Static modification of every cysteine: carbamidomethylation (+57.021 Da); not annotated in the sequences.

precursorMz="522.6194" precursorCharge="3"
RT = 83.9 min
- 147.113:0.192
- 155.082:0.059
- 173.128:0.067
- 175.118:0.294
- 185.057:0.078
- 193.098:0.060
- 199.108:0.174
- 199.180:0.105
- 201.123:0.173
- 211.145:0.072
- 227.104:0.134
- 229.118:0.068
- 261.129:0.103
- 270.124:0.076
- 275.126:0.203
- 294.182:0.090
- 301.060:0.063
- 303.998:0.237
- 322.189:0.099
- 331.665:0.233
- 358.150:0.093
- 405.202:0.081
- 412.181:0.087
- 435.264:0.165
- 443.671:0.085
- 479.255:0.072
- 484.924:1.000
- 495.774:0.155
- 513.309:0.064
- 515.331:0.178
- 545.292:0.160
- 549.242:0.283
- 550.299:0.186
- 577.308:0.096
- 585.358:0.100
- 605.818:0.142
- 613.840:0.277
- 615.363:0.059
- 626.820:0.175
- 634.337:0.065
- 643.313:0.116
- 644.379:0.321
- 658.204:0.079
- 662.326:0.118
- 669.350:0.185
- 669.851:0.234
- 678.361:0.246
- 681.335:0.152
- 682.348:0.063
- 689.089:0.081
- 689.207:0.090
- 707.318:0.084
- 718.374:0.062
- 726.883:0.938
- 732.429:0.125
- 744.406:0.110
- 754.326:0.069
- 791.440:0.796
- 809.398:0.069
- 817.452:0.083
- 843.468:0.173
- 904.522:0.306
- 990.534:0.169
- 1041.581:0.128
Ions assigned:
ion	m/z
y1	175.118
internal PE-CO	199.108
b2	211.145
internal PE	227.104
b6^2	331.665
internal PEGQ	412.181
y12^3	484.924
y4	515.331
internal PEGQH	549.242
y10^2	613.840
y5	644.379
b6	662.326
y11-H2O^2	669.350
y11-NH3^2	669.851
y11^2	678.361
y12-NH3^2	718.374
y12^2	726.883
y6	791.440
y7	904.522
y8	1041.581
Plausible peptides:
#1 IPEGQHLFENLLR (99%)
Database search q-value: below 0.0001; Protein: Nesprin-3 (SYNE3, A0AAA9SDZ4); Location: 963-975; Precursor neutral mass: 1564.836 Da

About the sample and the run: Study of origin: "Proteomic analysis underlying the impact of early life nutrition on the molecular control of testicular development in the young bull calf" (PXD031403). The analysed material came from Bos taurus. Proteins were cut into peptides with trypsin. The mass spectrometer used was Q Exactive, with HCD as the fragmentation method.